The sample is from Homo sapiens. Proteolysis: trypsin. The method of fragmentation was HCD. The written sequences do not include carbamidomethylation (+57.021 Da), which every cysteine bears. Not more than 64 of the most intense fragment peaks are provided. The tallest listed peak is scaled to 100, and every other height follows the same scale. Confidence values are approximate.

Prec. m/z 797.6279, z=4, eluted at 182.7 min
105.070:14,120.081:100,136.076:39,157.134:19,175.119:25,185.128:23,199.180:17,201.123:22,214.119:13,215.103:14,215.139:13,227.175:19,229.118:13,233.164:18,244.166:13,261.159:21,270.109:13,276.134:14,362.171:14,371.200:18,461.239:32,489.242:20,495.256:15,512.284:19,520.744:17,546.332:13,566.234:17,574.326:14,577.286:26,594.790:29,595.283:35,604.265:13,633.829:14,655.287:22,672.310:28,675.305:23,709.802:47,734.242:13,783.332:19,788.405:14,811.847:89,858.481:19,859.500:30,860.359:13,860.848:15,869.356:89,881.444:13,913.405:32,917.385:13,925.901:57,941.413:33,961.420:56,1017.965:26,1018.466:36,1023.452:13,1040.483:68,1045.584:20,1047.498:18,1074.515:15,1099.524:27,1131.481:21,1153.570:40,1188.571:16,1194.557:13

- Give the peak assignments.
  120.081 imm. F, 157.134 int(LA-CO), 175.119 y1, 185.128 int(LA), 199.180 int(IL-CO), 201.123 int(ID-CO), 214.119 b3, 215.103 int(DV), 227.175 int(IL), 229.118 int(ID), 270.109 int(PGD), 489.242 y4, 495.256 b6-NH3, 512.284 b6, 604.265 y5, 655.287 b7-NH3, 672.310 b7, 675.305 y6, 709.802 y13^2+, 783.332 y14^2+, 811.847 y15^2+, 860.359 y16-H2O^2+, 860.848 y16-NH3^2+, 869.356 y16^2+, 913.405 y8, 917.385 y17-NH3^2+, 925.901 y17^2+, 941.413 b10, 961.420 y18^2+, 1017.965 y19^2+, 1018.466 y19^2+ M+1, 1023.452 b11-NH3, 1040.483 b11, 1074.515 y20^2+, 1131.481 y10, 1153.570 b12

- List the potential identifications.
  {"AAAANLCPGDVILAIDGFGTESMTHADAQDR": "99%"}

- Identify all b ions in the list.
  b3, b6, b7, b10, b11 and b12.